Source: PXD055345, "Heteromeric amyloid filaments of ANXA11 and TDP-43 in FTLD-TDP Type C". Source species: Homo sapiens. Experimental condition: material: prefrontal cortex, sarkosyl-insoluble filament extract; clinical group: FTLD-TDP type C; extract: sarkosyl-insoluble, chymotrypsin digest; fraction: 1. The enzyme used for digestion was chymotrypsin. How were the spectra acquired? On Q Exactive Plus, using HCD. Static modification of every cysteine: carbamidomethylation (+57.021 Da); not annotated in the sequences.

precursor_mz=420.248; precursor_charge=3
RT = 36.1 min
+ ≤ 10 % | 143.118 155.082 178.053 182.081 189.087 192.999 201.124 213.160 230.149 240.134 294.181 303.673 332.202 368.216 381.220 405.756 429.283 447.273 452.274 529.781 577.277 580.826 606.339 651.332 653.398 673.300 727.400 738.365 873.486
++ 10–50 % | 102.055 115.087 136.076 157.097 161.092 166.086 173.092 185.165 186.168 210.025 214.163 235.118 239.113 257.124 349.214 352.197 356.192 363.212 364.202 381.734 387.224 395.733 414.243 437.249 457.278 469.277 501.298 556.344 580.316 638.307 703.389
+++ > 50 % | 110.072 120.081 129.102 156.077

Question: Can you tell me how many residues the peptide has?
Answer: 12 residues in total.

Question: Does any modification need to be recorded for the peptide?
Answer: Nope.

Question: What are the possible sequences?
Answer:
  VGTKGIPHLVTH 99%

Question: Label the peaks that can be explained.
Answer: 110.072 immonium H | 129.102 a2 | 156.077 y1 | 157.097 b2 | 185.165 internal-LV-CO | 201.124 internal-VT | 213.160 internal-LV | 230.149 a3 | 235.118 internal-PH | 239.113 y2-H2O | 240.134 b3-H2O | 257.124 y2 | 303.673 y5++ | 352.197 y6++ | 356.192 y3 | 368.216 y10+++ | 387.224 y11+++ | 395.733 b8++ | 414.243 precursor-H2O+++ | 437.249 y8++ | 447.273 internal-PHLV | 452.274 b9++ | 469.277 y4 | 501.298 y9++ | 556.344 b6 | 606.339 y5 | 653.398 b7 | 703.389 y6 | 873.486 y8